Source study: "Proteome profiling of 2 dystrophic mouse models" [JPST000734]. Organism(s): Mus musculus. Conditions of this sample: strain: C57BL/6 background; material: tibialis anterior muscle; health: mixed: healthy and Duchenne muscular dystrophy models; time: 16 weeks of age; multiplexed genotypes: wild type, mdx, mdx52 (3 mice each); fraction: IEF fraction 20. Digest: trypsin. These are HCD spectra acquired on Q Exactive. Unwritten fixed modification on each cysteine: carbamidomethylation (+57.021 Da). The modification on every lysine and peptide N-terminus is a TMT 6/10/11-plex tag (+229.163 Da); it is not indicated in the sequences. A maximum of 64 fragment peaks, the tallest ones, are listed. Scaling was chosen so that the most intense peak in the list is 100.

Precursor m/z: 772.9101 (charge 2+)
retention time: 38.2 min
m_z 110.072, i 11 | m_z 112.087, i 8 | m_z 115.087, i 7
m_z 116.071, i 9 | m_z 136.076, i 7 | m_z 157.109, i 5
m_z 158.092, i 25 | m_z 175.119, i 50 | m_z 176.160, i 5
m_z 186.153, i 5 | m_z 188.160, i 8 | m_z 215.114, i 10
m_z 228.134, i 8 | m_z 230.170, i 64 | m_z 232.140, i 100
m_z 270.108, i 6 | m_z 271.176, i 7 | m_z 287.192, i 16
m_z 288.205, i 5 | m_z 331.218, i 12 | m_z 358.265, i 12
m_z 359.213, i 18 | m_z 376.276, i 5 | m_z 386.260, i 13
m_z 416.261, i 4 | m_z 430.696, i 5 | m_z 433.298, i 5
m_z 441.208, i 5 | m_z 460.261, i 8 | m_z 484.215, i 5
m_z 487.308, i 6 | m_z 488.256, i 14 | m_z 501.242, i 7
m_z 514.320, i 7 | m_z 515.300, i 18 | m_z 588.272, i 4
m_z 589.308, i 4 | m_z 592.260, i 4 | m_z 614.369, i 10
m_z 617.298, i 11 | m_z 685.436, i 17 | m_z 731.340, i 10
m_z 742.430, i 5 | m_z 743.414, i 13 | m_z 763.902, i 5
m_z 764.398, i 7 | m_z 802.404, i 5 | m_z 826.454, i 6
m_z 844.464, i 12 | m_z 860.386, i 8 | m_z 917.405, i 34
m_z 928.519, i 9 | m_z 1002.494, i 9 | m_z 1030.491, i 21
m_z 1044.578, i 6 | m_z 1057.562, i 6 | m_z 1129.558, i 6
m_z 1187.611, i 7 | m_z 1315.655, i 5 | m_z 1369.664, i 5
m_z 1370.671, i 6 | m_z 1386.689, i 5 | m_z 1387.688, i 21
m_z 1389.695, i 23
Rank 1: EEENEGIVQLR
Assignment confidence: 99%
Calculated mass: 1543.8045 Da; Precursor error: +0.7 ppm; Explained intensity: 47%; Backbone bonds with an ion: 10 of 10; Order not fixed by the main ion series: none
Fragment assignments: {"y1": 175.12, "y2": 288.21, "y3": 416.26, "y6": 685.44, "y8": 928.52, "y9": 1057.56, "b1": 359.21, "b2": 488.26, "b3": 617.30, "b4": 731.34, "b5": 860.39, "b6": 917.41, "b7": 1030.49, "b8": 1129.56, "y1-H2O": 157.11, "y1-NH3": 158.09, "y2-NH3": 271.18, "a1": 331.22, "a2": 460.26, "a3": 589.31, "a7": 1002.49, "parent-H2O²⁺": 763.90, "parent-NH3²⁺": 764.40, "imm. R-NH3": 112.09, "tag ion": 230.17}